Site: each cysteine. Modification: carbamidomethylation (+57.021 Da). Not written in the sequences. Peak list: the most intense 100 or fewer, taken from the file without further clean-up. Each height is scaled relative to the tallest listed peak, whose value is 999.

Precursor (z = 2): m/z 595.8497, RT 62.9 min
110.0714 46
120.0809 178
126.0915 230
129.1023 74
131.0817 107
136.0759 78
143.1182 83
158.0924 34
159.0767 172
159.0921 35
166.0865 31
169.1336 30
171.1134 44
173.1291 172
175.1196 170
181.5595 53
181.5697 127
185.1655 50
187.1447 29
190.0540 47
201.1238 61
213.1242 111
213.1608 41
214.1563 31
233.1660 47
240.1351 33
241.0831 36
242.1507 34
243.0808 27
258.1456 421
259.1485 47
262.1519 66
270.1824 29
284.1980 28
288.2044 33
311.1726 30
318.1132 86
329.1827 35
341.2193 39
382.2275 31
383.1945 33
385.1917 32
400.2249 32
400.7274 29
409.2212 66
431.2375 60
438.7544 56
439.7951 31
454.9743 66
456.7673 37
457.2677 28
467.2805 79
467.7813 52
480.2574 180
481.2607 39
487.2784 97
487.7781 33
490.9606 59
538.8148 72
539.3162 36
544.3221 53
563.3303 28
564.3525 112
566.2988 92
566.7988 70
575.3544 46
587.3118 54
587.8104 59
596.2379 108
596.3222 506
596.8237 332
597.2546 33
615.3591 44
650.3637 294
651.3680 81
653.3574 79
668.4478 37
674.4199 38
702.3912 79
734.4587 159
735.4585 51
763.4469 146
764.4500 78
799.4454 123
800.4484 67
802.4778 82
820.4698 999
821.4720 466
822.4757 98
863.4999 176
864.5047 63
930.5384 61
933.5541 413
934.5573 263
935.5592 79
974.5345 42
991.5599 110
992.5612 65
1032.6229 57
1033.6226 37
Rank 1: SAVLGLK[Acetyl]AFSR
Estimated confidence: 99%
Mods: acetylation on K7 | Elemental formula: C54H91N15O15 | Theoretical neutral mass: 1189.6819 Da | Mass error: +2.5 ppm | Intensity explained: 54% | Cleavages seen: 9 of 10 | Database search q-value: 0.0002 | Source protein: Intracellular protein transport protein USO1 (USO1, P25386)
Matched peaks: 175.1196 y1, 262.1519 y2, 409.2212 y3, 480.2574 y4, 650.3637 y5, 763.4469 y6, 382.2275 y6^2+, 820.4698 y7, 933.5541 y8, 467.2805 y8^2+, 1032.6229 y9, 159.0767 b2, 258.1456 b3, 158.0924 y1-NH3, 240.1351 b3-H2O, 456.7673 b9-NH3^2+, 131.0817 a2, 171.1134 internal AV, 185.1655 internal VL-CO, 213.1608 internal VL, 214.1563 internal K[Acetyl]A-CO, 242.1507 internal K[Acetyl]A, 270.1824 internal VLG, 284.1980 internal LK[Acetyl], 341.2193 internal GLK[Acetyl], 120.0809 imm F, 126.0915 imm K(ac)-NH3, 143.1182 imm K(ac), 259.1485 b3 13C, 457.2677 b9-NH3^2+ 13C, 467.7813 y8^2+ 13C, 481.2607 y4 13C, 651.3680 y5 13C, 764.4500 y6 13C, 821.4720 y7 13C, 822.4757 y7 13C2, 934.5573 y8 13C, 935.5592 y8 13C2, 1033.6226 y9 13C
Probable second peptide in the scan: SLQEGIYLLR [z=2] - 201.1238 b2, 288.2044 y2, 329.1827 b3, 564.3525 y4, 734.4587 y6, 863.4999 y7, 991.5599 y8

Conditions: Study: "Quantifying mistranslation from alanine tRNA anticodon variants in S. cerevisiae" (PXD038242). The specimen is from Saccharomyces cerevisiae. Conditions of this sample: material: cells; medium: medium lacking leucine and uracil. Digested with trypsin. The spectra come from Orbitrap Eclipse, and fragmentation was by HCD.